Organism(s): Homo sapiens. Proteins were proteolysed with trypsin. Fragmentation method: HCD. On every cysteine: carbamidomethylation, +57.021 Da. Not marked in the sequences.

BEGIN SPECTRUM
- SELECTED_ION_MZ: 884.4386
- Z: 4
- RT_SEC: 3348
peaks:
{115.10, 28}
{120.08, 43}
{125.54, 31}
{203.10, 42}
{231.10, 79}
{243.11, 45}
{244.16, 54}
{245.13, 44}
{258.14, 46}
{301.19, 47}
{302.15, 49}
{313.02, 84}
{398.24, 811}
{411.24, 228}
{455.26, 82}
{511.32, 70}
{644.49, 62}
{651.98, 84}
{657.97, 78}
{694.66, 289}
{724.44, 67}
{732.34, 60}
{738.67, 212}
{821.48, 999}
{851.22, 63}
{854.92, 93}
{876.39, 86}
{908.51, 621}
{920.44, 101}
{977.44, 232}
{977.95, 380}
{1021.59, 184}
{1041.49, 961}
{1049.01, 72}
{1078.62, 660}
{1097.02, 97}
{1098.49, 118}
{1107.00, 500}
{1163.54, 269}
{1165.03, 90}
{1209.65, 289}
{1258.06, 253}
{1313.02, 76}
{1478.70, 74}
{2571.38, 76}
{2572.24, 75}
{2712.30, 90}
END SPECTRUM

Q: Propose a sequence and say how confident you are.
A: TESSSDRIPVHQNGLSMNQMLMGLSPNVLPGPK
Confidence in the match: 0.99

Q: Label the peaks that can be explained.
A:
m/z 821.48: y8
m/z 1041.49: b19++
m/z 398.24: y4
m/z 1078.62: y11
m/z 908.51: y9
m/z 1107.00: b20++
m/z 977.95: b18++ iso1
m/z 694.66: b19+++
m/z 1209.65: y12
m/z 1163.54: b21++
m/z 977.44: b18++
m/z 411.24: y8++
m/z 1021.59: y10
m/z 1098.49: b20-NH3++
m/z 920.44: b17++
m/z 854.92: b16++
m/z 876.39: b8
m/z 651.98: b18+++
m/z 231.10: b2
m/z 511.32: y5
m/z 724.44: y7
m/z 244.16: y2
m/z 302.15: int. LMG
m/z 301.19: y3
m/z 258.14: int. GLS
m/z 243.11: int. QN
m/z 203.10: a2

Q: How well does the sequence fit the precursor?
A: Using the theoretical m/z of 884.4430, one obtains an error of -5.0 ppm.

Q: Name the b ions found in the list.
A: b2, b8, b16, b17, b18, b19, b20 and b21.

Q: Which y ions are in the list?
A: y2, y3, y4, y5, y7, y8, y9, y10, y11 and y12.